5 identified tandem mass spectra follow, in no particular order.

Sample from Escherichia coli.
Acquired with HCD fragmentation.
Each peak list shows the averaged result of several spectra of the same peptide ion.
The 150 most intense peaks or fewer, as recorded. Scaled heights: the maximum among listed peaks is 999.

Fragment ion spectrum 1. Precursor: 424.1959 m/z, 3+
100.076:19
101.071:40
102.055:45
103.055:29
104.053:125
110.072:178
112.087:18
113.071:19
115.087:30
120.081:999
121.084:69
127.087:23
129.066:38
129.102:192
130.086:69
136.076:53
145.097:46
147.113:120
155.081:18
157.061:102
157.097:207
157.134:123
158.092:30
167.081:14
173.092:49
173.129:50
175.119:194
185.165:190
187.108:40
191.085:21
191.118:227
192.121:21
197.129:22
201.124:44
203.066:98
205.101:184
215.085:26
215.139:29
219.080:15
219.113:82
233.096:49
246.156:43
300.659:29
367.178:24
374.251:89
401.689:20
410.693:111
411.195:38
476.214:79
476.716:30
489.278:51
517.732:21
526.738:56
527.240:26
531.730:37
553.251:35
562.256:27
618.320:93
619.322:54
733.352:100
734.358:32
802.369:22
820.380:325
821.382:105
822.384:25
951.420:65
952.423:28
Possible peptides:
1. FATMSDEDKAR: confident, 99%
Theoretical neutral mass: 1269.5660 Da
Explained peaks:
175.12: y1
246.16: y2
374.25: y3
489.28: y4
618.32: y5
733.35: y6
367.18: y6^2
820.38: y7
410.69: y7^2
951.42: y8
476.21: y8^2
526.74: y9^2
562.26: y10^2
219.11: b2
158.09: y1-NH3
300.66: y5-H2O^2
802.37: y7-H2O
401.69: y7-H2O^2
517.73: y9-H2O^2
553.25: y10-H2O^2
191.12: a2
145.10: AT-CO internal
155.08: AT-H2O internal
173.09: AT internal
191.09: MS-CO internal
203.07: SD internal
205.10: TM-CO internal
215.09: TM-H2O internal
219.08: MS internal
233.10: TM internal
102.06: E immonium
104.05: M immonium
112.09: R-NH3 immonium
120.08: F immonium
121.08: F immonium M+1
192.12: a2 M+1
411.20: y7^2 M+1
476.72: y8^2 M+1
527.24: y9^2 M+1
619.32: y5 M+1
734.36: y6 M+1
821.38: y7 M+1
822.38: y7 M+2
952.42: y8 M+1

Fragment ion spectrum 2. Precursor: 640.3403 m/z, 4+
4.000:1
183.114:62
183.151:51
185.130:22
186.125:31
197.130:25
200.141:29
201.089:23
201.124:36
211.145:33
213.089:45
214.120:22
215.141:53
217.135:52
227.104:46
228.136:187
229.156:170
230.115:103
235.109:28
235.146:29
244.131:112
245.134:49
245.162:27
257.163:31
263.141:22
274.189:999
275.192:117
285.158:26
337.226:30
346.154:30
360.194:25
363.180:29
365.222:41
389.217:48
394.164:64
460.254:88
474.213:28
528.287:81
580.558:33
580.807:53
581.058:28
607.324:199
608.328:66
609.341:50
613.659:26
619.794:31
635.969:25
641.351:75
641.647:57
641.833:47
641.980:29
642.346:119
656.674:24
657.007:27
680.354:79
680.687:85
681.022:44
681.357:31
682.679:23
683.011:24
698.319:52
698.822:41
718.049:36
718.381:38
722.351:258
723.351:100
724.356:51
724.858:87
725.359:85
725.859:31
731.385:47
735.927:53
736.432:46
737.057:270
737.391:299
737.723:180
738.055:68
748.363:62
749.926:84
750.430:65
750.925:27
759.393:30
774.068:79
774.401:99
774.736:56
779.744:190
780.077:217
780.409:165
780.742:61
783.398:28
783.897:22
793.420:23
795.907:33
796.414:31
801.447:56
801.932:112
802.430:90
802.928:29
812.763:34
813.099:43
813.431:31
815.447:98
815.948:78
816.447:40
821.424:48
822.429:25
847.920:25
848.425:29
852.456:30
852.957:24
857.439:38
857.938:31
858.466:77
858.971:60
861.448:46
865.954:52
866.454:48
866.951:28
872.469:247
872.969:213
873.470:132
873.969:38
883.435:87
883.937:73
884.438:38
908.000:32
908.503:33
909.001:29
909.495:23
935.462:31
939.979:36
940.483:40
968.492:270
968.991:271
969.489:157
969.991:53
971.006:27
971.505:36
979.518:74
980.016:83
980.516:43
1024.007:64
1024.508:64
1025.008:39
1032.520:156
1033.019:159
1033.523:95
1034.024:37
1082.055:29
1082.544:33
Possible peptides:
1. GAVQGIAELITRPGLM[+15.9949]NVDFADVR: probable, 90%
Theoretical neutral mass: 2557.3323 Da
Explained peaks:
274.19: y2
389.22: y3
460.25: y4
607.32: y5
722.35: y6
821.42: y7
935.46: y8
608.33: y22^4
228.14: b3
257.16: y2-NH3
200.14: a3
285.16: VQG internal
275.19: y2 M+1
723.35: y6 M+1
724.36: y6 M+2
822.43: y7 M+1

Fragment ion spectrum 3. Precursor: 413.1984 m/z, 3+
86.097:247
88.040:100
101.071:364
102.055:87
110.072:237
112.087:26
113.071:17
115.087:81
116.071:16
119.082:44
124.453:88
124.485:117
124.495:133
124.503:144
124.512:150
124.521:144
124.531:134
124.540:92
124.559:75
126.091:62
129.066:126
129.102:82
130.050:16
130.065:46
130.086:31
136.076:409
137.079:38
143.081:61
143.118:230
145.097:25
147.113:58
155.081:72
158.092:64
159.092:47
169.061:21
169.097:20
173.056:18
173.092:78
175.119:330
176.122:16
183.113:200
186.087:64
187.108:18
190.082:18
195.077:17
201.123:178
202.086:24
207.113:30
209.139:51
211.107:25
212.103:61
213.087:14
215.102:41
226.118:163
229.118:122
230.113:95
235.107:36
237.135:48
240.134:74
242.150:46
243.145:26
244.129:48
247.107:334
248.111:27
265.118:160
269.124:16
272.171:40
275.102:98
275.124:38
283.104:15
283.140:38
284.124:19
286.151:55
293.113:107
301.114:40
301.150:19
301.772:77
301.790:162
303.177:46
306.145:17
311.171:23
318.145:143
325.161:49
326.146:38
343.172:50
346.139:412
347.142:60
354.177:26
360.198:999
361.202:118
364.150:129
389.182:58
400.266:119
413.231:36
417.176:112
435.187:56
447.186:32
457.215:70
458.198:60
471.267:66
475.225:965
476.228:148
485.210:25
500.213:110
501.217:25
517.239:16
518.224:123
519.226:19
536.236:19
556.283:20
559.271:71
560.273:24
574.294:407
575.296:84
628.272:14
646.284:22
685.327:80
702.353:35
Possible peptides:
1. EYAATQVDGQR: confident, 99%
Theoretical neutral mass: 1236.5735 Da
Explained peaks:
175.12: y1
303.18: y2
360.20: y3
475.23: y4
574.29: y5
702.35: y6
293.11: b2
364.15: b3
435.19: b4
536.24: b5
158.09: y1-NH3
286.15: y2-NH3
343.17: y3-NH3
457.22: y4-H2O
458.20: y4-NH3
556.28: y5-H2O
685.33: y6-NH3
275.10: b2-H2O
346.14: b3-H2O
417.18: b4-H2O
518.22: b5-H2O
646.28: b6-H2O
102.06: a1
265.12: a2
115.09: AA-CO internal
143.08: AA internal
145.10: AT-CO internal
155.08: AT-H2O internal
173.06: DG internal
173.09: AT internal
186.09: GQ internal
187.11: VD-CO internal
207.11: YA-CO internal
212.10: TQ-H2O internal
215.10: VD internal
226.12: AAT-H2O internal
230.11: TQ internal
235.11: YA internal
244.13: AAT internal
283.14: ATQ-H2O internal
301.11: DGQ internal
301.15: ATQ internal
306.15: YAA internal
88.04: D immonium
101.07: Q immonium
112.09: R-NH3 immonium
136.08: Y immonium
137.08: Y immonium M+1
176.12: y1 M+1
347.14: b3-H2O M+1
361.20: y3 M+1
476.23: y4 M+1
519.23: b5-H2O M+1
575.30: y5 M+1

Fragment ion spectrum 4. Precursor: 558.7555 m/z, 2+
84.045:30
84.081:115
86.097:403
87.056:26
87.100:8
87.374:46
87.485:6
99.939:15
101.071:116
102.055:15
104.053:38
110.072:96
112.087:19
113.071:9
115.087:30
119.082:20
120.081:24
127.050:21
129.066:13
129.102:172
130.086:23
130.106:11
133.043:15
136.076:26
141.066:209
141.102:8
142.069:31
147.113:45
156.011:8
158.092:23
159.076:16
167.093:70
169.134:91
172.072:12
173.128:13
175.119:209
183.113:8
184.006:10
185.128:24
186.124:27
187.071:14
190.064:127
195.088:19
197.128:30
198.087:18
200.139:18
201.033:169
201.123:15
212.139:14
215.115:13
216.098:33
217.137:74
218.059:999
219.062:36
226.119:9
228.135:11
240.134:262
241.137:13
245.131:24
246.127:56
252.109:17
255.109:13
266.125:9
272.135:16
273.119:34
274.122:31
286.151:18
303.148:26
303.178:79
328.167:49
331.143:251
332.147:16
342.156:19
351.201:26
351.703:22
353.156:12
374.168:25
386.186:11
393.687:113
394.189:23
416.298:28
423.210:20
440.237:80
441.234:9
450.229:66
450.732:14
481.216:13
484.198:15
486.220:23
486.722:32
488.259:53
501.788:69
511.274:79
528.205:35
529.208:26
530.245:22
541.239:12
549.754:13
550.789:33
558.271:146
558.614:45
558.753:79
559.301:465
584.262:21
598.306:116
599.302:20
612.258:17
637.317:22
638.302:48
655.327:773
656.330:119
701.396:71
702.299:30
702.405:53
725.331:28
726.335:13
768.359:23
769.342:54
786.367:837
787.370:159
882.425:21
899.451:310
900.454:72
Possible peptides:
1. GC[+57.0215]IMGSAHQR: confident, 99%
Theoretical neutral mass: 1115.4964 Da
Explained peaks:
175.12: y1
303.18: y2
440.24: y3
511.27: y4
598.31: y5
655.33: y6
328.17: y6^2
786.37: y7
393.69: y7^2
899.45: y8
450.23: y8^2
530.25: y9^2
218.06: b2
331.14: b3
158.09: y1-NH3
286.15: y2-NH3
423.21: y3-NH3
637.32: y6-H2O
638.30: y6-NH3
768.36: y7-H2O
769.34: y7-NH3
882.43: y8-NH3
190.06: a2
303.15: a3
549.75: precursor-H2O^2
558.75: precursor^2
141.07: SA-H2O internal
159.08: SA internal
198.09: GSA-H2O internal
216.10: GSA internal
217.14: IM-CO internal
245.13: IM internal
246.13: C[+57.0215]I-CO internal
266.13: HQ internal
274.12: C[+57.0215]I internal
353.16: GSAH internal
84.05: Q-NH3 immonium
86.10: L/I immonium
101.07: Q immonium
104.05: M immonium
110.07: H immonium
112.09: R-NH3 immonium
133.04: C(cam) immonium
87.10: L/I immonium M+1
142.07: SA-H2O internal M+1
219.06: b2 M+1
332.15: b3 M+1
394.19: y7^2 M+1
441.23: y3 M+1
450.73: y8^2 M+1
599.30: y5 M+1
656.33: y6 M+1
787.37: y7 M+1
900.45: y8 M+1

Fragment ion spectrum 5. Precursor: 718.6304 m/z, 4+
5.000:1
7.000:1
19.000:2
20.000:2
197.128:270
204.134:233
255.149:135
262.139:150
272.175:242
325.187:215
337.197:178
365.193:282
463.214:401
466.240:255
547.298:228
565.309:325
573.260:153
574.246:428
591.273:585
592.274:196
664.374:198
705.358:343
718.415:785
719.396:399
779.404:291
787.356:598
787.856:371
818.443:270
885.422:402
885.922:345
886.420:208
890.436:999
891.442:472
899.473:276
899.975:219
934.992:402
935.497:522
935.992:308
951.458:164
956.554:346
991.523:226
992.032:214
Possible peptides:
1. GGLHTVVDSTTLSRPLYAIWLQNSDK: probable, 90%
Theoretical neutral mass: 2870.4927 Da
Explained peaks:
262.14: y2
463.21: y4
591.27: y5
890.44: y7
365.19: b4
466.24: b5
565.31: b6
664.37: b7
779.40: b8
899.47: b17^2
934.99: b18^2
573.26: y5-H2O
574.25: y5-NH3
547.30: b6-H2O
337.20: a4
592.27: y5 M+1
891.44: y7 M+1
899.98: b17^2 M+1
935.50: b18^2 M+1
935.99: b18^2 M+2